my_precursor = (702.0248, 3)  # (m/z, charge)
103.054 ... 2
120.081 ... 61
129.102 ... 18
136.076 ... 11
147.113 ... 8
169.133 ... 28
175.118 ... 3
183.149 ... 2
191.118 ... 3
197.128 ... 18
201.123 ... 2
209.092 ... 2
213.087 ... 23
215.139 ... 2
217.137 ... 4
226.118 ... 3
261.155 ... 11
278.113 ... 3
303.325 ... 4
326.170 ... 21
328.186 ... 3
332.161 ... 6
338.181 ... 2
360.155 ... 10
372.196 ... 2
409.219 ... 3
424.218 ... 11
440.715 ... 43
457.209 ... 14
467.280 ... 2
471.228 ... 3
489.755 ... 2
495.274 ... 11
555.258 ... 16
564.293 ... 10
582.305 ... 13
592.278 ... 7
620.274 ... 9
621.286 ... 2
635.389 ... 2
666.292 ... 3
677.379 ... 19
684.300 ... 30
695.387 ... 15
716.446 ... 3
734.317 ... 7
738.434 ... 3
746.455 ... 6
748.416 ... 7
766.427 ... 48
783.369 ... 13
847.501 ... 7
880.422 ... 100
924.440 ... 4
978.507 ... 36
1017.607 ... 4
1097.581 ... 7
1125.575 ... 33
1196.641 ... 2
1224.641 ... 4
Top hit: MILHSIAPDFVPVEMYNK (0.99)
Mods: none; Formula: C97H150N22O26S2; Calculated monoisotopic mass: 2103.0533 Da; Error: -0.3 ppm; Share of listed intensity explained: 91%; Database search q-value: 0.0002; Source protein: DNA-directed RNA polymerase subunit beta' (rpoC, B9L7J7); Observed mass: 2103.053 Da; Order not shown by the fragments: M1-H4, P8-D9
Fragment annotation: y_1 147.113; y_2 261.155; y_3 424.218; y_4 555.258; y_5 684.300; y_6 783.369; y_7 880.422; y_7²⁺ 440.715; b_4 495.274; b_5 582.305; b_6 695.387; b_7 766.427; b_9 978.507; b_9²⁺ 489.755; b_10 1125.575; b_11 1224.641; y_1-H2O 129.102; y_5-H2O 666.292; b_5-H2O 564.293; b_6-H2O 677.379; b_7-H2O 748.416; a_2 217.137; a_4 467.280; a_7 738.434; a_10 1097.581; a_11 1196.641; internal VP-CO 169.133; internal VP 197.128; internal SI 201.123; internal PD 213.087; internal YN 278.113; internal PVE 326.170; internal LHS 338.181; internal PDF 360.155; internal HSIA 409.219; internal PVEM 457.209; internal PVEMY 620.274; internal PVEMYN 734.317; imm F 120.081; imm Y 136.076

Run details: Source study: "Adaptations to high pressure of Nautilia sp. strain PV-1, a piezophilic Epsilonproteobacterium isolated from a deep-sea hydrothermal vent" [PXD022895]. Species sampled: Nautilia sp. PV-1. Experimental condition: strain: PV-1; material: cells; genome: NZ_CP026530. Enzymatic digestion was performed using trypsin. The instrument used was Q Exactive HF.